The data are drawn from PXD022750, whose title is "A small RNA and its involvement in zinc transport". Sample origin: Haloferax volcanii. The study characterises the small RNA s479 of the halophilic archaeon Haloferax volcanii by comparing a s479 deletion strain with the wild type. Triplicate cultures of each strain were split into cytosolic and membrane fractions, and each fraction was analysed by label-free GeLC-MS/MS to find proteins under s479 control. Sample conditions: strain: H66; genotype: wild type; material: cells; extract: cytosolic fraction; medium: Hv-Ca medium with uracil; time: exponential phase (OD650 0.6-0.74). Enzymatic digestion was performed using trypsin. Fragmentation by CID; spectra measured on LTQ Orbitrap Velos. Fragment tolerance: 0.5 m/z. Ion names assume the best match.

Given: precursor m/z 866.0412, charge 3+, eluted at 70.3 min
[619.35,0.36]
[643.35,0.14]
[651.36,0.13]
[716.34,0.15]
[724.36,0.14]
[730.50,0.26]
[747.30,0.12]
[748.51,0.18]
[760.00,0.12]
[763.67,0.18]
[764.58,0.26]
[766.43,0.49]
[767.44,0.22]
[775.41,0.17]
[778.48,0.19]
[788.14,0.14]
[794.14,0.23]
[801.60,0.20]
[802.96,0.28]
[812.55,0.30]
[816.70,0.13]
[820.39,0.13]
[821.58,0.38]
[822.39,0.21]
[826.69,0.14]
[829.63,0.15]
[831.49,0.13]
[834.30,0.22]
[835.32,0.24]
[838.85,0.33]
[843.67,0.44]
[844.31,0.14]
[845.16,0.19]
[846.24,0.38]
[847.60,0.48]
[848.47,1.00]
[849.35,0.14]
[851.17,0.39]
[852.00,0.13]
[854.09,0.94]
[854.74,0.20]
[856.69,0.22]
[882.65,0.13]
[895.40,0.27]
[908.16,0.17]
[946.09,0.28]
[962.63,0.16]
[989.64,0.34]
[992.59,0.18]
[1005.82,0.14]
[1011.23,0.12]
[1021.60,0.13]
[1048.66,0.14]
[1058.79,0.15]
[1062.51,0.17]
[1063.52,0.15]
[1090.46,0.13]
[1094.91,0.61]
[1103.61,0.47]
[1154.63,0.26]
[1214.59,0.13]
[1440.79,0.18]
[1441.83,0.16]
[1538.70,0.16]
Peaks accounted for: 619.35 -> y5, 766.43 -> y6, 895.40 -> y7, 802.96 -> y13^2+, 1103.61 -> y18^2+, 651.36 -> b5, 764.58 -> b6, 992.59 -> b8, 1538.70 -> b13, 989.64 -> b16^2+, 1154.63 -> b19^2+, 767.44 -> y6 iso1
Likeliest peptide: QYVPYIDINDSDDYEFDNTNR
Confidence: highly likely
Modified residues: none | Theoretical neutral mass: 2595.1038 Da | Mass error: -0.8 ppm | Bond coverage: 9 of 20 | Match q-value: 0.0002 | Neutral mass: 2595.102 Da